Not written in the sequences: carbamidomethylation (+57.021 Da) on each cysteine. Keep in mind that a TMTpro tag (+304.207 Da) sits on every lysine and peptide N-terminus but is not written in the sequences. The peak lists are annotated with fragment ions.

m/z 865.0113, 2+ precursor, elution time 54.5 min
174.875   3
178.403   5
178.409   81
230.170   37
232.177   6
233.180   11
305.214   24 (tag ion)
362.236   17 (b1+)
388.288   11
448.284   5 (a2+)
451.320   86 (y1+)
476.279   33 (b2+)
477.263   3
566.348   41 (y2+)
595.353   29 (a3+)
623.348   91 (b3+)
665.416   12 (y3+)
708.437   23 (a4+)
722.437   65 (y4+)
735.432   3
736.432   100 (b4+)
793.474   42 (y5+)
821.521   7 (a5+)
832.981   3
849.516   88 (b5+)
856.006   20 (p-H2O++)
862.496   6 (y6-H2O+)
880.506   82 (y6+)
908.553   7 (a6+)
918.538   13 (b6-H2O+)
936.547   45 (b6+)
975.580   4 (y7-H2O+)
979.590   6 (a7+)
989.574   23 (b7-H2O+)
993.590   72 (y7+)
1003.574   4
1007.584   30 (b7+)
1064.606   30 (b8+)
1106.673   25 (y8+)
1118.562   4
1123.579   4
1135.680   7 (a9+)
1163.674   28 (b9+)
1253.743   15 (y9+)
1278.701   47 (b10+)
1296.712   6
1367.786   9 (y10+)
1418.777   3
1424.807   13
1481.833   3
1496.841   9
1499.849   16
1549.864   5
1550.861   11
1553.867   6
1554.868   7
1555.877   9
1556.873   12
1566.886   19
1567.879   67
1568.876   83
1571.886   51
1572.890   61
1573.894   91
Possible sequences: {"GNFILSAGVDK": "high"}
Mods: only the fixed ones
Molecular formula: C66[13C]14H131N15[15N]4O22
Matched intensity: 64%
Cleavages seen: 10 of 10
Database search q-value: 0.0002

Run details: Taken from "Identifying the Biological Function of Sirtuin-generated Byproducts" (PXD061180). Sampled organism(s): Homo sapiens. Sample conditions: strain: HCT116; material: cell lysate; extract: soluble fraction after 48-58 °C heat gradient; multiplexed treatments: water control, O-acetyl-ADP-ribose, ADP-ribose, nicotinamide, NAD, AMP (1 mM each). Proteins were proteolysed with trypsin. Acquired on Orbitrap Fusion Lumos with HCD.